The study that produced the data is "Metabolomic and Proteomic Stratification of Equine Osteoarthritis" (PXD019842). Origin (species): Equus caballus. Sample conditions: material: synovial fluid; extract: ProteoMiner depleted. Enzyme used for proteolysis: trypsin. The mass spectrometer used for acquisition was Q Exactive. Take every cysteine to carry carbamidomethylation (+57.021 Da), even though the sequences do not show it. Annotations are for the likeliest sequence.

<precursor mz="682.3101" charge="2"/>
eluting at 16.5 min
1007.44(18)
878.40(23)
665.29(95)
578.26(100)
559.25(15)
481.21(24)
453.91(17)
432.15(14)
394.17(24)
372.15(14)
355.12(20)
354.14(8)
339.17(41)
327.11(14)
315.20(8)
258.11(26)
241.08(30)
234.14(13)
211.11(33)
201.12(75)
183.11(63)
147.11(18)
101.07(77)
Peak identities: 101.07 imm Q | 147.11 y1+ | 201.12 a2+ | 211.11 b2-H2O+ | 234.14 y2+ | 258.11 int. QE | 339.17 b3-H2O+ | 354.14 int. QEN-H2O | 372.15 int. QEN | 394.17 y3+ | 432.15 int. SPSC | 481.21 y4+ | 559.25 y10-H2O++ | 578.26 y5+ | 665.29 y6+ | 878.40 y8+ | 1007.44 y9+
Candidates, best first: {"EVQENVSPSCSK": "very strong"}
Mods: only the fixed ones
Elemental formula: C54H90N16O23S
Theoretical neutral mass: 1362.6085 Da
Error: -2.1 ppm
Bond coverage: 8 of 11
Protein: Apolipoprotein B (APOB, A0A3Q2HRX3)
Protein positions: 25-36
Species: Equus caballus
Measured neutral mass: 1362.606 Da
Cleavage: one end was not made by the enzyme
Stretches of unproven order: E1-Q3, N5-V6